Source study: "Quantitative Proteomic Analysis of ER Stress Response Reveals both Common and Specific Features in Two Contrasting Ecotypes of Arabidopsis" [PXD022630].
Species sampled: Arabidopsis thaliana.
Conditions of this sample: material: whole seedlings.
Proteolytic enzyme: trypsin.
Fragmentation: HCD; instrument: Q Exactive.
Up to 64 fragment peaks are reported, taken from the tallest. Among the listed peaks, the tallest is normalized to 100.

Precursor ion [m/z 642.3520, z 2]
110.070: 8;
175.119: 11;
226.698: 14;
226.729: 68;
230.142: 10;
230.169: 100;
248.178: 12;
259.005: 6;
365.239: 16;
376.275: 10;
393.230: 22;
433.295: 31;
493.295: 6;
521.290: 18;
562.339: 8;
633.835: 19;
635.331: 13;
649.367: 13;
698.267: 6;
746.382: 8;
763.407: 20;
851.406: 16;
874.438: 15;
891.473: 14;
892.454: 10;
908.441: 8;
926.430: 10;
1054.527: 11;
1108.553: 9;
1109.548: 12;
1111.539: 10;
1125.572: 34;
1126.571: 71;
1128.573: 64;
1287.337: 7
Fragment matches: y1 +K[TMT6plex] = 376.275, y2 +G = 433.295, y3 +E = 562.339, y4 +S = 649.367, y5 +N = 763.407, y6 +Q = 891.473, b1 +[TMT6plex]-Y = 393.230, b2 +Q = 521.290, b3 +N = 635.331, b5 +SE = 851.406, b6 +G = 908.441, y5-NH3 = 746.382, y6-NH3 = 874.438, a1 = 365.239, a2 = 493.295, precursor-NH3²⁺ = 633.835, cleaved tag = 230.169
Possible identities: {"[TMT6plex]-YQNSEGK[TMT6plex]": "near certain"}
Formula: C50[13C]8H92N12[15N]2O18; Calculated monoisotopic mass: 1282.6923 Da; Share of listed intensity explained: 47%; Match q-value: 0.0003